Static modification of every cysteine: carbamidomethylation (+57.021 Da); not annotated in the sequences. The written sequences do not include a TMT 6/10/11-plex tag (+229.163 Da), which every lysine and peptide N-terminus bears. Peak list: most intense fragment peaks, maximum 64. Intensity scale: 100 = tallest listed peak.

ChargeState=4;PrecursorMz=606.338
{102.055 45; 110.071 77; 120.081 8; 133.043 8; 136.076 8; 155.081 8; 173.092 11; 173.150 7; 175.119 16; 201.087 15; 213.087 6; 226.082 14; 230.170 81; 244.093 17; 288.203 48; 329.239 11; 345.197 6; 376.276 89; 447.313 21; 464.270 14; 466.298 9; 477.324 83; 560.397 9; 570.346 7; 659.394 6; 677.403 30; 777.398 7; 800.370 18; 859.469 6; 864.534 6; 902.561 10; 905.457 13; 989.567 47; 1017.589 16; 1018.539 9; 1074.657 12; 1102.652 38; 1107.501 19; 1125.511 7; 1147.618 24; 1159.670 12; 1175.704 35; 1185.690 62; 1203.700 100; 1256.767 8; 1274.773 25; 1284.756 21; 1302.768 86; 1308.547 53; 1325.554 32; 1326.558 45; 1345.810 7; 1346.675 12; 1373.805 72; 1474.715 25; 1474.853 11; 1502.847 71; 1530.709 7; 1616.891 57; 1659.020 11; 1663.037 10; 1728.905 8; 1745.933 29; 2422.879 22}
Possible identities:
- DTGEKLTVAENEAETK, 0.99
Modifications: only the fixed ones
Intensity explained: 63%
Bond coverage: 11 of 15
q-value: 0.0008
Protein: Bifunctional glutamate/proline--tRNA ligase (EPRS1, P07814)
Species: Homo sapiens
Measured neutral mass: 2421.323 Da
Residues whose order the peaks leave open: T2-K5, A13-E14
Peak assignments: 376.276: y1 | 477.324: y2 | 677.403: y4 | 345.197: b1 | 989.567: b5 | 1102.652: b6 | 1203.700: b7 | 1302.768: b8 | 1373.805: b9 | 1502.847: b10 | 1616.891: b11 | 1745.933: b12 | 659.394: y4-H2O | 1185.690: b7-H2O | 1284.756: b8-H2O | 1728.905: b12-NH3 | 1074.657: a6 | 1175.704: a7 | 1274.773: a8 | 1345.810: a9 | 1474.853: a10 | 173.092: int(AE-CO) | 201.087: int(AE) | 226.082: int(EN-H2O) | 244.093: int(EN) | 102.055: immonium E | 230.170: cleaved tag

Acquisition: Origin (species): Homo sapiens. Recorded for this sample: material: esophageal biopsy; multiplexed: Barrett's esophagus, paired adjacent normal and non-Barrett's control biopsies. Proteins were digested with trypsin. These spectra were measured on Q Exactive HF-X. Fragments with a clear isotope pattern were recalculated as singly charged ions.